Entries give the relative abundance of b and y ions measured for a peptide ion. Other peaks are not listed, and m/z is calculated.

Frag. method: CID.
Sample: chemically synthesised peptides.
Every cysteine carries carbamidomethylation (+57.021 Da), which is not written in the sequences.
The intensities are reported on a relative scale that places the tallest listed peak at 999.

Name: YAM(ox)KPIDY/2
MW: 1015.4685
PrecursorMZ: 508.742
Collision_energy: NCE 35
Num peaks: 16
182.0812 470 y1
235.1077 340 b2
297.1081 549 y2
318.1736 30 y5++
360.6911 10 b6++
382.1431 190 b3
391.6913 110 y6++
410.1922 10 y3
418.2046 899 b7++
427.2098 230 y7++
607.2908 20 b5
635.3399 430 y5
720.3749 689 b6
782.3753 999 y6
835.4019 809 b7
853.4124 200 y7

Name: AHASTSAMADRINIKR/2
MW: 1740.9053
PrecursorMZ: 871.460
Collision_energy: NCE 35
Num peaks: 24
280.1404 70 b3
303.2139 20 y2
367.1725 50 b4
414.6871 10 b9++
416.2980 40 y3
468.2201 40 b5
530.3409 100 y4
550.2511 20 b11++
555.2521 40 b6
558.8190 10 y9++
594.3375 30 y10++
626.2892 170 b7
637.8535 40 y11++
643.4250 390 y5
663.8146 80 b13++
688.3774 70 y12++
720.3566 70 b14++
731.8934 80 y13++
757.3298 210 b8
767.4119 220 y14++
784.4041 190 b15++
799.5261 999 y6
828.3669 170 b9
835.9414 140 y15++

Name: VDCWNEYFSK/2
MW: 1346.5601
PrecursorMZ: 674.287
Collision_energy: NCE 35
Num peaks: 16
215.1026 30 b2
234.1448 50 y2
375.1333 150 b3
381.2133 130 y3
544.2766 250 y4
561.2126 110 b4
567.2397 999 y8++
624.7531 270 y9++
787.3621 569 y6
804.2981 40 b6
967.3615 50 b7
973.4414 410 y7
1114.4298 60 b8
1133.4720 150 y8
1201.4619 20 b9
1248.4990 40 y9

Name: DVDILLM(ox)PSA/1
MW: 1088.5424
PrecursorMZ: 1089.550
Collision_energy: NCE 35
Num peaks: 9
421.1751 40 y4
534.2592 20 y5
556.2977 20 b5
647.3433 20 y6
669.3818 80 b6
816.4172 999 b7
875.4543 10 y8
913.4699 20 b8
1000.5020 30 b9

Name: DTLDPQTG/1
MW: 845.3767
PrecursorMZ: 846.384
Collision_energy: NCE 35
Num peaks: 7
402.1983 999 y4
445.1929 40 b4
517.2253 190 y5
542.2457 20 b5
630.3093 80 y6
670.3043 260 b6
771.3519 779 b7

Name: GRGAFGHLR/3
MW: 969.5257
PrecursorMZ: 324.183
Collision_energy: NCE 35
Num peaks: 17
175.1190 160 y1
213.1346 719 y3++
214.1299 130 b2
241.6453 380 y4++
245.1321 20 b5++
271.1513 90 b3
273.6428 20 b6++
288.2030 999 y2
315.1795 210 y5++
342.1884 569 b4
379.2088 130 y7++
398.7143 90 b8++
425.2619 320 y3
482.2834 370 y4
489.2568 160 b5
546.2783 410 b6
629.3518 20 y5

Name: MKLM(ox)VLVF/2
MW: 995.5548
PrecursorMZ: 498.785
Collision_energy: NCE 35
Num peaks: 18
166.0863 313 y1
260.1427 75 b2
260.6347 30 b4++
265.1547 194 y2
310.1689 15 b5++
366.7110 119 b6++
373.2268 30 b3
378.2387 75 y3
416.2452 611 b7++
433.2644 45 y7++
477.3072 835 y4
520.2622 104 b4
619.3306 134 b5
624.3425 30 y5
732.4147 328 b6
737.4266 179 y6
831.4831 999 b7
865.5215 45 y7

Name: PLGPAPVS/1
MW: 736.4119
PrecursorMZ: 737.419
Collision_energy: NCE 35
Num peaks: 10
268.1656 30 b3
302.1711 280 y3
365.2183 40 b4
373.2082 20 y4
436.2554 549 b5
470.2609 120 y5
527.2824 370 y6
533.3082 50 b6
632.3766 999 b7
640.3665 50 y7

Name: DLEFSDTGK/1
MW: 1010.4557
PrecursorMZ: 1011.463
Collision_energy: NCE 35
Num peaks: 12
305.1819 150 y3
358.1609 120 b3
420.2089 130 y4
505.2293 190 b4
507.2409 270 y5
592.2613 120 b5
654.3093 779 y6
707.2883 50 b6
783.3519 420 y7
808.3359 240 b7
865.3574 410 b8
896.4360 999 y8

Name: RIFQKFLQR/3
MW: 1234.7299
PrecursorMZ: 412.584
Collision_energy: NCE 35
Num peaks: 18
175.1190 150 y1
208.6344 20 y3++
270.1924 120 b2
273.1634 20 b4++
282.1686 220 y4++
303.1775 290 y2
337.2108 50 b5++
346.2161 100 y5++
416.2616 110 y3
417.2609 250 b3
467.2871 50 b7++
483.7796 20 y7++
531.3163 10 b8++
540.3217 70 y8++
545.3195 539 b4
563.3300 999 y4
673.4144 280 b5
691.4250 100 y5

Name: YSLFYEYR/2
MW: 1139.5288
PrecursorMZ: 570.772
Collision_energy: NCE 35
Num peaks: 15
175.1190 20 y1
251.1026 200 b2
338.1823 170 y2
364.1867 90 b3
445.7240 180 y6++
467.2249 230 y3
489.2400 10 y7++
511.2551 180 b4
630.2882 999 y4
674.3184 50 b5
777.3566 949 y5
803.3610 50 b6
890.4407 699 y6
966.4244 20 b7
977.4727 130 y7

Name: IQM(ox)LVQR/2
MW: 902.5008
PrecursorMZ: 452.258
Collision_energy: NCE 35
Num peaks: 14
175.1190 200 y1
242.1499 420 b2
258.1686 20 y4++
303.1775 220 y2
331.6863 40 y5++
389.1853 150 b3
395.7156 260 y6++
402.2459 260 y3
502.2694 90 b4
515.3300 260 y4
601.3378 110 b5
662.3654 999 y5
729.3964 90 b6
790.4240 20 y6

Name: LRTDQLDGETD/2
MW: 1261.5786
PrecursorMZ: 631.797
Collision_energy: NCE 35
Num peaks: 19
235.0925 260 y2
270.1924 50 b2
371.2401 10 b3
421.1565 30 y4
450.2327 10 b8++
486.2671 80 b4
514.7540 160 b9++
536.1835 130 y5
565.2778 999 b10++
575.2546 10 y10++
614.3256 240 b5
649.2675 80 y6
727.4097 370 b6
777.3261 40 y7
842.4366 430 b7
899.4581 80 b8
993.4007 60 y9
1028.5007 809 b9
1129.5483 10 b10